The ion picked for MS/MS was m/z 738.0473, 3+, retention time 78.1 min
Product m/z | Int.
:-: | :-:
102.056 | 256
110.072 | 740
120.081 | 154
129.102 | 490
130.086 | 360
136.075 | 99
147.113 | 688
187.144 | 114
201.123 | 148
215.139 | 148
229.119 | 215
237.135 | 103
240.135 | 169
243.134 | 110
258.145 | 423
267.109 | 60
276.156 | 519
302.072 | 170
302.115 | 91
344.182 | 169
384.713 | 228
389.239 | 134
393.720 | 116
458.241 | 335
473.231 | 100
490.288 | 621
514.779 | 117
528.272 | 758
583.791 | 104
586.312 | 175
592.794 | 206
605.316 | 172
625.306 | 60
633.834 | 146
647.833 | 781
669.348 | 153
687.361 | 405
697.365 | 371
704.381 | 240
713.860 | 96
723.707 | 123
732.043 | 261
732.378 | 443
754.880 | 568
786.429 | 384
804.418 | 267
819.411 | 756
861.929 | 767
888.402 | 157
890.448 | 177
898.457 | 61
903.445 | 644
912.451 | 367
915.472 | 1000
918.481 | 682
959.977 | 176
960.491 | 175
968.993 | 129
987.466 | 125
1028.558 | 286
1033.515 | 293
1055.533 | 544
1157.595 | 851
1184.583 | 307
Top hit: RC[+57.0215]GVLTVEIEHVDVDTLEK [99%]
Formula: C94H158N26O33S; Calculated mass: 2211.1205 Da; Explained intensity: 91%; Cleavages seen: 15 of 18; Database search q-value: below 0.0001; Measured neutral mass: 2211.120 Da
Peak identities: y(1) at 147.113, y(2) at 276.156, y(3) at 389.239, y(4) at 490.288, y(5) at 605.316, y(6) at 704.381, y(7) at 819.411, y(8) at 918.481, y(9) at 1055.533, y(9) 2+ at 528.272, y(10) at 1184.583, y(10) 2+ at 592.794, y(12) 2+ at 713.860, b(4) at 473.231, b(5) at 586.312, b(6) at 687.361, b(6) 2+ at 344.182, b(7) at 786.429, b(7) 2+ at 393.720, b(8) at 915.472, b(8) 2+ at 458.241, b(9) at 1028.558, b(9) 2+ at 514.779, b(10) at 1157.595, b(11) 2+ at 647.833, b(12) 2+ at 697.365, b(13) 2+ at 754.880, b(14) 2+ at 804.418, b(15) 2+ at 861.929, b(16) 2+ at 912.451, b(17) 2+ at 968.993, b(18) 2+ at 1033.515, y(1)-H2O at 129.102, y(1)-NH3 at 130.086, y(2)-H2O at 258.145, y(4)-NH3 2+ at 237.135, y(10)-H2O 2+ at 583.791, b(6)-H2O at 669.348, b(7)-H2O 2+ at 384.713, b(16)-H2O 2+ at 903.445, b(17)-NH3 2+ at 960.491, precursor-H2O 3+ at 732.043, precursor-NH3 3+ at 732.378, internal-LT-CO at 187.144, internal-TV at 201.123, internal-LT at 215.139, internal-VE at 229.119, internal-EI at 243.134, internal-EH at 267.109, E immonium at 102.056, H immonium at 110.072

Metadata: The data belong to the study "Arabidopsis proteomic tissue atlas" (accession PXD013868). The sample under study is from Arabidopsis thaliana. Sample conditions: strain: Columbia-0; genotype: wild type. Protease for the digest: trypsin. Tandem mass spectra were obtained on Q Exactive HF by means of HCD fragmentation.